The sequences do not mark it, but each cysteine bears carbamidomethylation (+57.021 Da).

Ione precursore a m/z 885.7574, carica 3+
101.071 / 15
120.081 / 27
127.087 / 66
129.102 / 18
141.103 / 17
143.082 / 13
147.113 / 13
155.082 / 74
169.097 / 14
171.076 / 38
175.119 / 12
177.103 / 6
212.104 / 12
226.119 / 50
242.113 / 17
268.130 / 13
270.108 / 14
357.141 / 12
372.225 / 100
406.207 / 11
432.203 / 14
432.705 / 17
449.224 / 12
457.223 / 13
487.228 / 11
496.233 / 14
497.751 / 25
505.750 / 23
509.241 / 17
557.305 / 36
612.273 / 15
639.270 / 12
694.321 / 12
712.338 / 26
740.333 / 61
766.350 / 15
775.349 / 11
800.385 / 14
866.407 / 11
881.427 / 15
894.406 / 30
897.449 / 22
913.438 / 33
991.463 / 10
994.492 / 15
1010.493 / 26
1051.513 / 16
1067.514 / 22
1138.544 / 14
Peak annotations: 372.225 [y4]; 155.082 [internal PG]; 127.087 [internal PG-CO]; 740.333 [b8]; 226.119 [b3]; 171.076 [internal P(ox)G]; 557.305 [y6]; 913.438 [y10]; 894.406 [b10]; 120.081 [Imm-F]; 1010.493 [y11]; 712.338 [a8]; 505.750 [y11(2+)]; 1067.514 [y12]; 129.102 [y1-H2O]; 141.103 [internal AP-CO]; 242.113 [internal P(ox)GA]; 101.071 [a2]; 612.273 [internal PGDRGE]; 881.427 [y20(2+)]; 1138.544 [y13]; 496.233 [b11(2+)]; 270.108 [internal PGD]; 800.385 [y9]; 169.097 [internal AP]; 147.113 [y1]; 268.130 [internal GPP(ox)]; 457.223 [y10(2+)]; 143.082 [internal P(ox)G-CO]; 357.141 [internal P(ox)GAD]; 406.207 [internal PGPPG]; 866.407 [a10]; 487.228 [b11-H2O(2+)]; 991.463 [b11]
Sequence: GAPGDRGEPGPPGPAGFAGPP(ox)GADGQPGAK
Estimated confidence: doubtful, 35%
Lower-ranked matches: -
Precursor neutral mass: 2654.250 Da

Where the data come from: The sample material stems from Homo sapiens. Sample conditions: material: anterior tibialis tendon; extract: fascicle (laser capture). The proteins were cleaved with trypsin. Instrument = Q Exactive.